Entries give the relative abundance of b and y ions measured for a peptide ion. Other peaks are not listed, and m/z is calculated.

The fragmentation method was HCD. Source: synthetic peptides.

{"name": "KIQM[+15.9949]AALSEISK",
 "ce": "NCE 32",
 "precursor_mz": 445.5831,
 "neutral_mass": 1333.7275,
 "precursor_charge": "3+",
 "mz_values": [147.113, 185.626, 234.145, 242.186, 259.144, 282.155, 294.662, 338.697, 347.229, 370.245, 476.271, 517.280, 547.282, 551.302, 563.304, 588.317, 659.354, 676.388, 747.425, 772.439, 818.462],
 "intensity_values": [43, 4, 74, 4, 100, 2, 15, 2, 40, 55, 19, 60, 4, 11, 94, 60, 38, 74, 15, 4, 4],
 "ann": ["y1", "b3²⁺", "y2", "b2", "b4²⁺", "y5²⁺", "b5²⁺", "y6²⁺", "y3", "b3", "y4", "b4", "y10²⁺", "b10²⁺", "y5", "b5", "b6", "y6", "y7", "b7", "y8"]}

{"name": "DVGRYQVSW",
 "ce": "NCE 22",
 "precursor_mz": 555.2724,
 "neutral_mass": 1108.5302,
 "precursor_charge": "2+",
 "mz_values": [205.097, 215.103, 292.129, 360.177, 391.198, 409.711, 428.225, 453.227, 591.289, 719.347, 818.416, 895.442, 905.448],
 "intensity_values": [74, 14, 100, 3, 8, 4, 4, 7, 2, 13, 36, 8, 22],
 "ann": ["y1", "b2", "y2", "b6²⁺", "y3", "b7²⁺", "b4", "b8²⁺", "b5", "b6", "b7", "y7", "b8"]}

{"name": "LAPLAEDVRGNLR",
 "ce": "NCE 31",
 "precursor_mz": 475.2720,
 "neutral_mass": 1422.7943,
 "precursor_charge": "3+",
 "mz_values": [175.119, 185.128, 282.181, 357.722, 415.236, 459.267, 479.757, 515.275, 571.817, 620.344, 655.862, 714.437],
 "intensity_values": [4, 11, 4, 90, 4, 2, 6, 71, 63, 100, 8, 1],
 "ann": ["y1", "b2", "b3", "y6²⁺", "y7²⁺", "y4", "y8²⁺", "y9²⁺", "y10²⁺", "y11²⁺", "y12²⁺", "y6"]}

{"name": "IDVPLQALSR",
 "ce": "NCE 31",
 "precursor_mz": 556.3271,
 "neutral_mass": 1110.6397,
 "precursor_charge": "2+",
 "mz_values": [175.119, 229.118, 262.151, 328.187, 375.235, 392.737, 425.239, 442.272, 446.272, 574.331, 687.415, 784.468, 883.536, 998.563],
 "intensity_values": [6, 41, 3, 6, 3, 60, 1, 18, 8, 18, 11, 100, 9, 8],
 "ann": ["y1", "b2", "y2", "b3", "y3", "y7²⁺", "b4", "y8²⁺", "y4", "y5", "y6", "y7", "y8", "y9"]}